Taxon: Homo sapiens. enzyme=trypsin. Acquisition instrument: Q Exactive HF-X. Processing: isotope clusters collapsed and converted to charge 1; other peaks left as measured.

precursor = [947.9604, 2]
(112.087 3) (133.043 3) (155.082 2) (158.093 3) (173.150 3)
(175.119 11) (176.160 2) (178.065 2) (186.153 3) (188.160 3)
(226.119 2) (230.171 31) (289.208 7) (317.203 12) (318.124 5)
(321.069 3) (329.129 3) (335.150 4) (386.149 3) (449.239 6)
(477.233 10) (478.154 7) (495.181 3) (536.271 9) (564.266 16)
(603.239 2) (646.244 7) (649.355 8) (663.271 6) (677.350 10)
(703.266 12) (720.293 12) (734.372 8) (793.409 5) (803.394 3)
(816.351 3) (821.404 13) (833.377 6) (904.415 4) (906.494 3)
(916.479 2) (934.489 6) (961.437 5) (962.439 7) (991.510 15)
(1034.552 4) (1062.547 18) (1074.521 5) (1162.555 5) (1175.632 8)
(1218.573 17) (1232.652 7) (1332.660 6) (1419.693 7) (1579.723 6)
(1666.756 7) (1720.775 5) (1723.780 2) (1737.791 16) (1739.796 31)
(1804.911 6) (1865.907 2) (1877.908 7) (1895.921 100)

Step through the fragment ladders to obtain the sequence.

Precursor m/z = 947.9604, charge = 2+, neutral mass = 1893.906 Da.

y series, C-terminal residue first, counted from water plus a proton (19.018):
y1 175.119: +156.101 = R
y2 335.150: +160.031 = C(+57.02)
y3 495.181: +160.031 = C(+57.02)
y5 663.271: +168.090 = tentatively A + P, order unknown
y6 720.293: +57.022 = G
y7 833.377: +113.084 = L/I
y8 904.415: +71.038 = A
y9 961.437: +57.022 = G
y10 1074.521: +113.084 = L/I
y12 1218.573: +144.052 = tentatively G + S, order unknown
From the final y ion to the full peptide (MH+): 676.34 = an unresolved gap

The b ions, taken from the N-terminus, build up from a proton (1.007):
b1 317.203: +316.196 = S with the terminal +229.16
b2 477.233: +160.030 = C(+57.02)
b3 564.266: +87.033 = S
b4 677.350: +113.084 = L/I
b5 734.372: +57.022 = G
b6 821.404: +87.032 = S
b7 934.489: +113.085 = L/I
b8 991.510: +57.021 = G
b9 1062.547: +71.037 = A
b10 1175.632: +113.085 = L/I
b11 1232.652: +57.020 = G

These singly charged ions give only part of the sequence: (tmt)-SC(cam)SLGSLGALG[168.090]C(cam)C(cam)R. Mass does not tell L from I, so L stands for either.

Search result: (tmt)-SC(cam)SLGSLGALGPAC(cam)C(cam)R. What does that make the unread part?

- PA: calculated 168.090, observed 168.090
Peptide mass: 1893.906 Da (calculated).

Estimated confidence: near certain
Ions assigned:
m/z 175.119: y1
m/z 335.150: y2
m/z 495.181: y3
m/z 663.271: y5
m/z 720.293: y6
m/z 833.377: y7
m/z 904.415: y8
m/z 961.437: y9
m/z 1074.521: y10
m/z 1218.573: y12
m/z 317.203: b1
m/z 477.233: b2
m/z 564.266: b3
m/z 677.350: b4
m/z 734.372: b5
m/z 821.404: b6
m/z 934.489: b7
m/z 991.510: b8
m/z 1062.547: b9
m/z 1175.632: b10
m/z 1232.652: b11
m/z 158.093: y1-NH3
m/z 318.124: y2-NH3
m/z 478.154: y3-NH3
m/z 646.244: y5-NH3
m/z 703.266: y6-NH3
m/z 816.351: y7-NH3
m/z 803.394: b6-H2O
m/z 916.479: b7-H2O
m/z 289.208: a1
m/z 449.239: a2
m/z 536.271: a3
m/z 649.355: a4
m/z 793.409: a6
m/z 906.494: a7
m/z 1034.552: a9
m/z 155.082: int GP
m/z 226.119: int GPA
m/z 321.069: int C(cam)C(cam)
m/z 329.129: int PAC(cam)
m/z 386.149: int GPAC(cam)
m/z 112.087: R-NH3 immonium
m/z 133.043: C(cam) immonium
m/z 230.171: cleaved tag